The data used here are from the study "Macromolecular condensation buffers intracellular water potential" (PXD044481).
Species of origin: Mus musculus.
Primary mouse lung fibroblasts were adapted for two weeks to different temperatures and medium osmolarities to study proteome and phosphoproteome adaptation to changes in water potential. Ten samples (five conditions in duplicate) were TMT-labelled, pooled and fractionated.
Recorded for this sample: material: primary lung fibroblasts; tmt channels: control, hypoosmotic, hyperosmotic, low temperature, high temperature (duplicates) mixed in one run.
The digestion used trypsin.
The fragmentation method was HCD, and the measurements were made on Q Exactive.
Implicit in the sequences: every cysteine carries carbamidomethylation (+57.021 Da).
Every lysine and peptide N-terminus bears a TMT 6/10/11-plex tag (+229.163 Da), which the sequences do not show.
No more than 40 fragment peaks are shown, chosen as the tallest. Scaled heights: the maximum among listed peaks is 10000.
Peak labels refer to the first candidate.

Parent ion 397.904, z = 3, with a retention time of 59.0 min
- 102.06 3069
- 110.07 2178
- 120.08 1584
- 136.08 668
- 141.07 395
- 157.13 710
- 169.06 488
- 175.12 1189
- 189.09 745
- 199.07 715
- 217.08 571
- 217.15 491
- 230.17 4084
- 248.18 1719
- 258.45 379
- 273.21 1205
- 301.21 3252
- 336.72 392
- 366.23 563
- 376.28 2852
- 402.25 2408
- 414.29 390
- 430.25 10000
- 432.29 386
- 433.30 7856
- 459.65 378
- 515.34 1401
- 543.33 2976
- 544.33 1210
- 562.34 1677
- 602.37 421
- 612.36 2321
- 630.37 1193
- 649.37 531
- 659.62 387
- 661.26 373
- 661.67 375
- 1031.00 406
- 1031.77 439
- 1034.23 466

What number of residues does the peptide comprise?
The peptide has 7 residues.

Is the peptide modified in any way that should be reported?
None.

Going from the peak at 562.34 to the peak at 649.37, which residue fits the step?
The gap amounts to 87.03; the matching residue is serine (S) at residue mass 87.03.

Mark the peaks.
376.28 [y1] | 433.30 [y2] | 217.15 [y2²⁺] | 562.34 [y3] | 649.37 [y4] | 301.21 [b1] | 430.25 [b2] | 543.33 [b3] | 630.37 [b4] | 544.33 [y3-H2O] | 612.36 [b4-H2O] | 273.21 [a1] | 402.25 [a2] | 515.34 [a3] | 602.37 [a4] | 189.09 [internal SE-CO] | 199.07 [internal SE-H2O] | 217.08 [internal SE] | 102.06 [imm(E)] | 230.17 [whole tag]

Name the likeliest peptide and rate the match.
AELSEGK (very strong)

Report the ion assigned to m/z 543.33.
The peak at m/z 543.33 is the ion b3, which here means the first 3 residues (AEL), charge 1+.

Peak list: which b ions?
b1, b2, b3 and b4.